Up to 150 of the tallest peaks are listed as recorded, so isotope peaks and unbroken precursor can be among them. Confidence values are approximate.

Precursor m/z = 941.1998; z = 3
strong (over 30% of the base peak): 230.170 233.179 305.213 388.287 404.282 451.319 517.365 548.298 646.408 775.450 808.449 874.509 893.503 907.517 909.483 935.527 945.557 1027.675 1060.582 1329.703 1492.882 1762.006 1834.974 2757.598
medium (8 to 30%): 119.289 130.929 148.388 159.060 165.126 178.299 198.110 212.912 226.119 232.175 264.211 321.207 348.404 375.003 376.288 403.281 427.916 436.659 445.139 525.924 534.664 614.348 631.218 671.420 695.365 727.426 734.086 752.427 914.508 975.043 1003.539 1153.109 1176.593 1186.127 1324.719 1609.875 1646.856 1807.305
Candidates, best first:
1) [TMTpro]-VLEEVADK[TMTpro]PQTEFLM[Dioxidation]K[TMTpro] | 0.90
PTMs: a TMTpro tag on the N-terminus, a TMTpro tag on K8, dioxidation on M15 and a TMTpro tag on K16
Formula: C108[13C]21H212N22[15N]6O38S
Mass error: +0.4 ppm
Intensity explained: 48%
Bond coverage: 12 of 15
From protein: Tripartite motif-containing protein 72 (Trim72, Q1XH17)
Location: 225-240
Species: Mus musculus
Neutral mass: 2820.578 Da
Order not fixed by the main ion series: P9-T11, E12-F13
Interpreted peaks: 404.282 [b1], 1762.006 [y9], 1329.703 [y8], 1060.582 [b7], 451.319 [y1], 305.213 [cleaved tag], 775.450 [b4], 935.527 [precursor-NH3+++], 1492.882 [b8], 874.509 [b5], 517.365 [b2], 945.557 [b6], 646.408 [b3], 614.348 [y2], 1003.539 [y5], 376.288 [a1], 727.426 [y3], 1186.127 [b15++], 1153.109 [y14++], 226.119 [internal PQ]

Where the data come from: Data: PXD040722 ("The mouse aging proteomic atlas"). The sample was obtained from Mus musculus. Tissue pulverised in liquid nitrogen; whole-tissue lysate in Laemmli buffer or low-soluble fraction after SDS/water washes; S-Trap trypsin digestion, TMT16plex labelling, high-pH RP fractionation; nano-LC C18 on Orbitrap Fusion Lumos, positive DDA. The sample: strain: C57BL/6J; genotype: wild type; mixed in run: ages 6, 15, 24 and 30 months. Digest: trypsin. The spectra were recorded on Orbitrap Fusion Lumos.